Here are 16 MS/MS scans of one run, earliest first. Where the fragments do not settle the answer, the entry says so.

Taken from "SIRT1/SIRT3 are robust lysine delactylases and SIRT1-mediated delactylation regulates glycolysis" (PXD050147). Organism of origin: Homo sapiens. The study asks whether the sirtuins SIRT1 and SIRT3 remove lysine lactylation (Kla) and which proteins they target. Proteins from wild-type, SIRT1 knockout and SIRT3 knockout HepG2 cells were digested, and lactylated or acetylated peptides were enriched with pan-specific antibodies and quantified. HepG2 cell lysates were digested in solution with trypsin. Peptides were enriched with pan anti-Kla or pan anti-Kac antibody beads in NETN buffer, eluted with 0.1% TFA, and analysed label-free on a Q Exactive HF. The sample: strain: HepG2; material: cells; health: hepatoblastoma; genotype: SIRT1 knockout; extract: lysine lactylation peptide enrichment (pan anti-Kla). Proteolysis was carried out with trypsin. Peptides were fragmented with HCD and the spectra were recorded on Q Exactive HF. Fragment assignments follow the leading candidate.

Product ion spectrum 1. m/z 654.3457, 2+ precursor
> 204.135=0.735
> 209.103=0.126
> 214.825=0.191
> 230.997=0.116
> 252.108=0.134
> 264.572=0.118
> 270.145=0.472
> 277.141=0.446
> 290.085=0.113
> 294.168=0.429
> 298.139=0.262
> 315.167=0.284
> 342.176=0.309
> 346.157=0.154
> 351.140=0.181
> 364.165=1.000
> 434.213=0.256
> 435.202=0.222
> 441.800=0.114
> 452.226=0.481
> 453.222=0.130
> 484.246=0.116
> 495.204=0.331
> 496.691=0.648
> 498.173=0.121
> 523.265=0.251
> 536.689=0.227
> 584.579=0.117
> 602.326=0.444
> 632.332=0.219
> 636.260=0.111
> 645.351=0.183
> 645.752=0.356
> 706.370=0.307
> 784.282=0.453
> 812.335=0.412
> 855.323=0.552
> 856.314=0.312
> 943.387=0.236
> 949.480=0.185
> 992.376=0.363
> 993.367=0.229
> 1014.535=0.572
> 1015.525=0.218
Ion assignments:
- y6, 602.326
- y9, 1014.535
- b2, 294.168
- b5, 706.370
- b8, 949.480
- y3-NH3, 342.176
- b2-NH3, 277.141
- p-H2O 2+, 645.351
- internal ATP, 270.145
Possible identities:
  HRPK[Lactyl]DAATPSR 0.35

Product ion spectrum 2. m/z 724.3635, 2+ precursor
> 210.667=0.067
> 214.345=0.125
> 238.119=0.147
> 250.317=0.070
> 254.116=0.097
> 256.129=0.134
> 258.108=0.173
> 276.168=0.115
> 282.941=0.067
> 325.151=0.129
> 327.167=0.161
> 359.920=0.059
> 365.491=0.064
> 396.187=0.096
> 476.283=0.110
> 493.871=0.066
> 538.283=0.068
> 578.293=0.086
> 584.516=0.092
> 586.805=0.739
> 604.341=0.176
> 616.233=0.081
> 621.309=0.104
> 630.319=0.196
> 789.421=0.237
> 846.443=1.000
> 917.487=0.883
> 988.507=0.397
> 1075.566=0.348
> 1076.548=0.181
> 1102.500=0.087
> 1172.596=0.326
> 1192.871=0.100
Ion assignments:
- y2, 276.168
- y3, 476.283
- y4, 604.341
- y6, 789.421
- y7, 846.443
- y8, 917.487
- y9, 988.507
- y10, 1075.566
- y10 2+, 538.283
- y11, 1172.596
- y11 2+, 586.805
- y12 2+, 630.319
- y11-NH3 2+, 578.293
- y12-H2O 2+, 621.309
- b3-H2O, 258.108
- internal PSA-H2O, 238.119
- internal PSA, 256.129
- internal PSAA, 327.167
Possible identities:
  STSPSAAGGQQK[Lactyl]TR 0.75

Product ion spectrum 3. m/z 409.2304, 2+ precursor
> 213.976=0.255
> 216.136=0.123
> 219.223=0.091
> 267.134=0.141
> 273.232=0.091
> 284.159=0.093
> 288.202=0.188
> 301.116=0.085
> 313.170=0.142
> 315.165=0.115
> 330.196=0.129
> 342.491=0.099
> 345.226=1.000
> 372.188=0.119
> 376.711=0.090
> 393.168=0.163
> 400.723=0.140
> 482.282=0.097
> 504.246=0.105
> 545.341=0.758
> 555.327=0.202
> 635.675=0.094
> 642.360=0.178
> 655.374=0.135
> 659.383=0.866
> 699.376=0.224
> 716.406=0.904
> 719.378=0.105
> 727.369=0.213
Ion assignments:
- y2, 288.202
- y3, 345.226
- y4, 545.341
- y5, 659.383
- y5 2+, 330.196
- y6, 716.406
- y5-NH3, 642.360
- y6-NH3, 699.376
- b6-H2O 2+, 313.170
- internal NK[Lactyl], 315.165
- internal GNK[Lactyl], 372.188
Possible identities:
  TGNK[Lactyl]GLR 0.90

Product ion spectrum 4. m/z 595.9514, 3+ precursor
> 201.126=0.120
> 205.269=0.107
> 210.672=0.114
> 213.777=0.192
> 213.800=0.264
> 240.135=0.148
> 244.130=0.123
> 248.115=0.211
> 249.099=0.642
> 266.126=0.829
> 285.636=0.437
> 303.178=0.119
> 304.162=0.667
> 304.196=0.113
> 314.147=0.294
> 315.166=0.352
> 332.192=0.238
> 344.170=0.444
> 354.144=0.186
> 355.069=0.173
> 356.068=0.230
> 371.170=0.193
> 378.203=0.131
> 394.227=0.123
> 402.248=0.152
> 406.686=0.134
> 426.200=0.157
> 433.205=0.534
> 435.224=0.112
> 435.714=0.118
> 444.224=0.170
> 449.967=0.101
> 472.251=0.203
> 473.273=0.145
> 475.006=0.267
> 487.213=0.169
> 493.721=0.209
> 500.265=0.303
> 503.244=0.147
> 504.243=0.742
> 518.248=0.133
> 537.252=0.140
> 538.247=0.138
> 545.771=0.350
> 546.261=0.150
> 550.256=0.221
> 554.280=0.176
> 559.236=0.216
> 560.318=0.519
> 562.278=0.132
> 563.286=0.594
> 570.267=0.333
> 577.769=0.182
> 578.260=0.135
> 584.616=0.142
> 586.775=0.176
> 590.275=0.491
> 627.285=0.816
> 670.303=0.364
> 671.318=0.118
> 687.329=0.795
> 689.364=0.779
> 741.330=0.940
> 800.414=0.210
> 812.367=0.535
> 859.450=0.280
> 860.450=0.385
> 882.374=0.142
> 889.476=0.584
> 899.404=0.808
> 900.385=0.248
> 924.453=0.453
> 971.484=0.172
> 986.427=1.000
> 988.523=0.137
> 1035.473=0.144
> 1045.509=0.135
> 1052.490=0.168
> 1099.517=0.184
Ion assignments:
- y2, 304.162
- y3, 433.205
- y4, 570.267
- y4 2+, 285.636
- y5, 627.285
- y5 2+, 314.147
- y6, 741.330
- y6 2+, 371.170
- y7, 812.367
- y7 2+, 406.686
- y8, 899.404
- y9, 986.427
- y9 2+, 493.721
- y10, 1099.517
- y10 2+, 550.256
- b2, 244.130
- b4, 487.213
- b5, 687.329
- b5 2+, 344.170
- b6, 800.414
- b7 2+, 444.224
- b9, 1045.509
- y8-NH3, 882.374
- b5-NH3, 670.303
- b7-H2O 2+, 435.224
- b7-NH3 2+, 435.714
- p-NH3 3+, 590.275
- internal NK[Lactyl], 315.166
- internal DENK[Lactyl], 559.236
Possible identities:
  KDENK[Lactyl]LSSANGHEER 0.40
  K[Lactyl]DENKLSSANGHEER 0.25
The peaks do not settle the modification site.

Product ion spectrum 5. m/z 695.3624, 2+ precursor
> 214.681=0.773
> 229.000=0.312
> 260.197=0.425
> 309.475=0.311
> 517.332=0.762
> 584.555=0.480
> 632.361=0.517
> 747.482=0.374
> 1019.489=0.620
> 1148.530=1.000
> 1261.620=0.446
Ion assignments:
- y2, 260.197
- y4, 517.332
- y5, 632.361
- y8, 1019.489
- y9, 1148.530
- y10, 1261.620
Possible identities:
  KLEEEEDGK[Lactyl]LK 0.70

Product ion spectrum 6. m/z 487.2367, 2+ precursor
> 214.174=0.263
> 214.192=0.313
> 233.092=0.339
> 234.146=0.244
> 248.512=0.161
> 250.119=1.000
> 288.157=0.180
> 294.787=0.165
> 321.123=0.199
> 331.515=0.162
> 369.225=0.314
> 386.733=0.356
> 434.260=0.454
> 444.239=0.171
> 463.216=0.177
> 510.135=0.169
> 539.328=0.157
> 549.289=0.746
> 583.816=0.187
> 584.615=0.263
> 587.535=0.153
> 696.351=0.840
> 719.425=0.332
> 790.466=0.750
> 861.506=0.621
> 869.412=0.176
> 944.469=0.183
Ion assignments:
- y2, 234.146
- y3, 434.260
- y4, 549.289
- y5, 696.351
- a2, 250.119
- internal FDK[Lactyl], 463.216
Possible identities:
  NYFDK[Lactyl]SK 0.85

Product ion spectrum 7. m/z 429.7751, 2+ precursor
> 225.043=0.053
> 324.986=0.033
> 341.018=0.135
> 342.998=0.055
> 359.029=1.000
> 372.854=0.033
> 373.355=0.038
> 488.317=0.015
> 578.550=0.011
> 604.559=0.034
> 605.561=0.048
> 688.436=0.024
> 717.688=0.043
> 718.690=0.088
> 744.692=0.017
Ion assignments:
- y3, 488.317
- y5, 688.436
Possible identities:
  LGSLLK[Lactyl]R 0.40

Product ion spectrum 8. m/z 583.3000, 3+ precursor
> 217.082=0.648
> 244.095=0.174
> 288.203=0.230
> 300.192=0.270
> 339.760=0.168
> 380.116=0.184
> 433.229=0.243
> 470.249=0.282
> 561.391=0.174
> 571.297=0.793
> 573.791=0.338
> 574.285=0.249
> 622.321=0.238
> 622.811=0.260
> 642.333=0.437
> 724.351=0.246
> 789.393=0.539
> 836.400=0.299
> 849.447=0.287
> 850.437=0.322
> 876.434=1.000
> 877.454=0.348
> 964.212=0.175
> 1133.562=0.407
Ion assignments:
- y4, 470.249
- y5, 571.297
- y6, 642.333
- y8, 876.434
- y10, 1133.562
- y13 2+, 724.351
- b3, 300.192
- y11-NH3 2+, 622.811
- internal DQ, 244.095
Possible identities:
  SVLADQGK[Lactyl]SFATASHR isolated at M+1 0.40

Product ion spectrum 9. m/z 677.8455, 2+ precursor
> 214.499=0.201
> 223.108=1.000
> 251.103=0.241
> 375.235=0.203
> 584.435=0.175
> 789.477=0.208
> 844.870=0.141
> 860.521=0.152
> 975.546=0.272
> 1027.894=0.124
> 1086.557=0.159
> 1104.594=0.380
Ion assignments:
- y3, 375.235
- y6, 789.477
- y7, 860.521
- y8, 975.546
- y9, 1104.594
- b2, 251.103
- a2, 223.108
Possible identities:
  SYEDATK[Lactyl]ITVR 0.75

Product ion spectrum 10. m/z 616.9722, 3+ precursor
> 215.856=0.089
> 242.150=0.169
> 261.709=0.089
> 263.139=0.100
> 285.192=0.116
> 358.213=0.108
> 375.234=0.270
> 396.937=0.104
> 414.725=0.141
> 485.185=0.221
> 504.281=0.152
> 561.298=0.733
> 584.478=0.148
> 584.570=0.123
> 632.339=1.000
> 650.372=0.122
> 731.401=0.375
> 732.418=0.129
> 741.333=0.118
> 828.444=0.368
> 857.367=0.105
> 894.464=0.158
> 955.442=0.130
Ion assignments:
- y2, 375.234
- y3, 504.281
- y4, 561.298
- y5, 632.339
- y6, 731.401
- y7, 894.464
- b3, 242.150
- b10, 955.442
- y2-NH3, 358.213
- internal YV, 263.139
- internal PEEE, 485.185
Possible identities:
  LGAAPEEESAYVAGEK[Lactyl]R 0.40

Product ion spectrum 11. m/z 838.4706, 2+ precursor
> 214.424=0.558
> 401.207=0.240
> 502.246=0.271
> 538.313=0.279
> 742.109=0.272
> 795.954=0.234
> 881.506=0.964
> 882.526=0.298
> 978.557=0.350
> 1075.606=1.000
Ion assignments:
- y8, 881.506
- y9, 978.557
- y10, 1075.606
- y10 2+, 538.313
- b4, 401.207
- b5, 502.246
Possible identities:
  ATLDTVPPPPPSK[Lactyl]VGK 0.35

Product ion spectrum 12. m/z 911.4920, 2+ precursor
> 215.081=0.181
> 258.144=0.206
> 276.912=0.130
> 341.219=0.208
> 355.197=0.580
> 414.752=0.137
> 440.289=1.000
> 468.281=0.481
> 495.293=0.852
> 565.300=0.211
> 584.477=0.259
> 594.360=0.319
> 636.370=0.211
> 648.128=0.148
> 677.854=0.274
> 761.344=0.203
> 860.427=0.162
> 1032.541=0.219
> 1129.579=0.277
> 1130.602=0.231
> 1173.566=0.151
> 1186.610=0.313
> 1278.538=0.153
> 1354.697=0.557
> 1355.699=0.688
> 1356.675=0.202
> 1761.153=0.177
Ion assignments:
- y3, 341.219
- y5, 495.293
- y6, 594.360
- y10, 1032.541
- y11, 1129.579
- y11 2+, 565.300
- y12, 1186.610
- y14, 1354.697
- y14 2+, 677.854
- b2, 258.144
- b3, 355.197
- b4, 468.281
- b6, 636.370
- a4, 440.289
- y14 iso1, 1355.699
Possible identities:
  K[Lactyl]GPLPAGPPPEDVPGPPK 0.90

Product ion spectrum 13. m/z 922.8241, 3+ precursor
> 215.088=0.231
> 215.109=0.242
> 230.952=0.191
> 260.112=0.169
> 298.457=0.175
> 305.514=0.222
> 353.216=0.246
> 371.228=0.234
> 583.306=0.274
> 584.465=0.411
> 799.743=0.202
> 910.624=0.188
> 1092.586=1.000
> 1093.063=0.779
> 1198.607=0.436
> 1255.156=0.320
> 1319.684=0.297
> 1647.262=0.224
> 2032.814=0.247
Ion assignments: none made
Possible identities: none found

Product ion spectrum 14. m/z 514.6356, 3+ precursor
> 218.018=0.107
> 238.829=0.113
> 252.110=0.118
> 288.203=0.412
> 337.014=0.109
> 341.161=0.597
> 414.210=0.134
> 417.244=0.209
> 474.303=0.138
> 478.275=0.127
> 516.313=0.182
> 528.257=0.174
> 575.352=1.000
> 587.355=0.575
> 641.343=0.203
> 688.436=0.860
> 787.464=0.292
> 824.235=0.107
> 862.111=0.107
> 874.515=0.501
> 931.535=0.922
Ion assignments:
- y2, 288.203
- y3, 417.244
- y4, 516.313
- y5, 587.355
- y6, 787.464
- b3, 414.210
- b4, 528.257
- b5, 641.343
- internal IHNL, 478.275
Possible identities:
  YIHNLLK[Lactyl]AVEIR isolated at M+1 0.90

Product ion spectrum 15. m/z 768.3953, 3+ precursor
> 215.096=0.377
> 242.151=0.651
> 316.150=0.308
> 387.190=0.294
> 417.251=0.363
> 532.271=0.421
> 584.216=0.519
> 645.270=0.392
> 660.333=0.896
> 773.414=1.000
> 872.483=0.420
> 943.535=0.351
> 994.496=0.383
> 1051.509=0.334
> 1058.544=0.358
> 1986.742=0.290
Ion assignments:
- y3, 417.251
- y4, 532.271
- y5, 660.333
- y6, 773.414
- y7, 872.483
- y8, 943.535
- y9, 1058.544
- b4, 387.190
- b6, 645.270
- internal IQ, 242.151
- internal K[Lactyl]D, 316.150
Possible identities:
  IASDEEIQGTK[Lactyl]DAVIQDLER isolated at M+1 0.40

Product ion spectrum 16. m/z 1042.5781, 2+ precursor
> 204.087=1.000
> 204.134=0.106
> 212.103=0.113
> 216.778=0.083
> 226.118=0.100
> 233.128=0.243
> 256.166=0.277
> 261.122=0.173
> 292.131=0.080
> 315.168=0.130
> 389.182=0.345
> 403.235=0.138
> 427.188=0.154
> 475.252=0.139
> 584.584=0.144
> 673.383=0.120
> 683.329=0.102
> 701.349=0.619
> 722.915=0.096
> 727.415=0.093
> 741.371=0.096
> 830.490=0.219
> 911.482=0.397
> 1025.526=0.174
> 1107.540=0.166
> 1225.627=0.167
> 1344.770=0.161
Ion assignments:
- y2, 204.134
- y5, 475.252
- y7, 701.349
- y9, 911.482
- y10, 1025.526
- y11, 1225.627
- b3, 256.166
- b4, 403.235
- y7-H2O, 683.329
- b7-H2O, 727.415
Possible identities:
  AALFLQTLK[Lactyl]NPLPEAEAGK isolated at M+1 0.40